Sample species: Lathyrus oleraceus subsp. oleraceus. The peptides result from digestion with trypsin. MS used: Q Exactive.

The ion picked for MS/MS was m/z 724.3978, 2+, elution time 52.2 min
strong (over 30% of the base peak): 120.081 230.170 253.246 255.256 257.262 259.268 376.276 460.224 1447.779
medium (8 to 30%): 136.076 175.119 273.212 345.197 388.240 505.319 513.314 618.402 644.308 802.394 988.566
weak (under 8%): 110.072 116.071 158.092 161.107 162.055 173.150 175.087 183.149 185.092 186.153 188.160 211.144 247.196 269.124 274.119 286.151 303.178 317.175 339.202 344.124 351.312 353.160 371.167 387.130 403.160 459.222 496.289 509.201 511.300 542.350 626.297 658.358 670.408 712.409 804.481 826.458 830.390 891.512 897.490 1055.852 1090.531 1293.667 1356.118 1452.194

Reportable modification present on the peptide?
Yes. To be listed: a TMT 6/10/11-plex tag on the N-terminus and a TMT 6/10/11-plex tag on K8.

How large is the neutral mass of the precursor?
Neutral mass = 2 × (m/z − 1.00728) = 1446.781 Da.

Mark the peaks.
m/z 376.28: y1 +K[TMT6plex]
m/z 505.32: y2 +E
m/z 618.40: y3 +L
m/z 804.48: y4 +W
m/z 891.51: y5 +S
m/z 988.57: y6 +P
m/z 345.20: b1 +[TMT6plex]-D
m/z 460.22: b2 +D
m/z 644.31: b4 +PS
m/z 830.39: b5 +W
m/z 626.30: b4-H2O
m/z 802.39: a5
m/z 1447.78: parent
m/z 230.17: cleaved tag

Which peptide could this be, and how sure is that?
[TMT6plex]-DDPSWLEK[TMT6plex]
P(correct): 0.99

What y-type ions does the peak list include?
y1, y2, y3, y4, y5 and y6.

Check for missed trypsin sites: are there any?
None present.

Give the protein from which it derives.
Glucosidase 2 subunit beta (KIW84_073428, A0A9D4VNM4, Pisum sativum), residues 437 to 444.